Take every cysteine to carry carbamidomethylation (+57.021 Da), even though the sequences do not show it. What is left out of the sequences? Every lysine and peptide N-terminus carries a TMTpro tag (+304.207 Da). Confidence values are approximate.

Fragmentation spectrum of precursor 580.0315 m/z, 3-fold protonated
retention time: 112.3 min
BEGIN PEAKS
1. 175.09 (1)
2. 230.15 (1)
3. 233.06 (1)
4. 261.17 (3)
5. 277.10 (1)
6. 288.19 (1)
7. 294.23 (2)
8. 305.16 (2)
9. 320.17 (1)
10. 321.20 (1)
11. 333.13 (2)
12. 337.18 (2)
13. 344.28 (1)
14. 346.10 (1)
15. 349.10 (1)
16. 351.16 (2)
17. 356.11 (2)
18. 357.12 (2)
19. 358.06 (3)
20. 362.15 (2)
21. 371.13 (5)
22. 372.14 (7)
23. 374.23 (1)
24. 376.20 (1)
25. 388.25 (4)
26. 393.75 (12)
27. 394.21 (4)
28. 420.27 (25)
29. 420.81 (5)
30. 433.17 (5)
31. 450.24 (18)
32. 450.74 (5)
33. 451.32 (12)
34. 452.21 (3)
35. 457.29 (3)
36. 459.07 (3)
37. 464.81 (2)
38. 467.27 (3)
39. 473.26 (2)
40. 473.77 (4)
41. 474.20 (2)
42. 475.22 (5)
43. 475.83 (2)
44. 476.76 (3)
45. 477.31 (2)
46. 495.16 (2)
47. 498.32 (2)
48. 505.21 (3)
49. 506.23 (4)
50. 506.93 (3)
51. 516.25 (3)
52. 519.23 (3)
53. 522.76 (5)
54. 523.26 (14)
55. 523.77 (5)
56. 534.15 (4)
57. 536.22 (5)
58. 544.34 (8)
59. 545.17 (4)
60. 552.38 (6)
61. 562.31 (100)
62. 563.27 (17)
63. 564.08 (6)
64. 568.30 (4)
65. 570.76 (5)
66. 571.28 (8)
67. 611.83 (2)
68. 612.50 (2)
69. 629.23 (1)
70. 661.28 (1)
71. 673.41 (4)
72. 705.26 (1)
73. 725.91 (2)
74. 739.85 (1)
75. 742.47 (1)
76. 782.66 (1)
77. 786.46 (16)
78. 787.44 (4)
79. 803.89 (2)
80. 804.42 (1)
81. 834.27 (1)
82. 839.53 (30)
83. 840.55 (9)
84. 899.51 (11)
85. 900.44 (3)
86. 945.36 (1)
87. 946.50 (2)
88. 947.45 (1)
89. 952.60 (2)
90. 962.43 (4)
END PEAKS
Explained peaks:
516.25: y4
839.53: y7
420.27: y7++
476.76: y8++
505.21: b2
673.41: b4
786.46: b5
393.75: b5++
899.51: b6
450.24: b6++
498.32: y4-H2O
787.44: b5 isotope
840.55: y7 isotope
900.44: b6 isotope
Putative peptide: AEPALLPLLDLIR
Estimated confidence: 0.99
Modified residues: only the fixed ones
Molecular formula: C75[13C]7H141N17[15N]2O21
Taxon: Streptomyces formicae
Order taken from the database: A1-E2, P3-A4, P7-L9, D10-R13

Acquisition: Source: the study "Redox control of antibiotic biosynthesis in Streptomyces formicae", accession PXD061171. The analysed material came from Streptomyces formicae. Experimental condition: material: whole-cell biomass; medium: SFM agar; time: 5 days growth. The enzyme used for digestion was trypsin. Instrument used: Orbitrap Eclipse. Fragmentation used: CID. Expect fragment mass errors of up to 0.5 m/z.